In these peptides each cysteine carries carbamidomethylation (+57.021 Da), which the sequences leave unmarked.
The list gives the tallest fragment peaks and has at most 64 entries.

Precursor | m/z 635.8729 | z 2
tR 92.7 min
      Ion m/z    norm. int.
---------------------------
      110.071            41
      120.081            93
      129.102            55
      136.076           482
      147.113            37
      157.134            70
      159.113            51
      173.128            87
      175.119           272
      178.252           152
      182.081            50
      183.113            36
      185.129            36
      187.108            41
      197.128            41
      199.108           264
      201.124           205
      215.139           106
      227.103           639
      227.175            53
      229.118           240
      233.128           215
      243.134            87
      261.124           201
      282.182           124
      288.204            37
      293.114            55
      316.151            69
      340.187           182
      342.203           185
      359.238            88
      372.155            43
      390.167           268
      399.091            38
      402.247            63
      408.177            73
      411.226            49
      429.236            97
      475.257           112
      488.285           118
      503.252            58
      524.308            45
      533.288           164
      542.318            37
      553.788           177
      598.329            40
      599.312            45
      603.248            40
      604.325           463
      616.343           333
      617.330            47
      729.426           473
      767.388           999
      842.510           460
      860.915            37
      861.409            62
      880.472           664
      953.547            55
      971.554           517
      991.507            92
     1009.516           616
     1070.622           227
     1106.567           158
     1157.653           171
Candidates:
- LSVELLQEALR [near certain]
Elemental formula: C56H99N15O18; Calculated mass: 1269.7293 Da; Matched intensity: 34%; Bond coverage: 10 of 10; Order taken from the database: none
Marked peaks: 173.128: a2 | 175.119: y1 | 183.113: b2-H2O | 201.124: b2 | 282.182: b3-H2O | 288.204: y2 | 316.151: internal SVE | 342.203: internal VEL | 359.238: y3 | 411.226: b4-H2O | 429.236: b4 | 488.285: y4 | 524.308: b5-H2O | 542.318: b5 | 598.329: y5-H2O | 599.312: y5-NH3 | 616.343: y5 | 729.426: y6 | 842.510: y7 | 953.547: y8-H2O | 971.554: y8 | 1070.622: y9 | 1157.653: y10

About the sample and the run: Source organism: Moorella thermoacetica ATCC 39073. Conditions of this sample: strain: ATCC 39073. Protease used: trypsin. The measurements used Orbitrap Fusion Lumos as the mass spectrometer and HCD for fragmentation.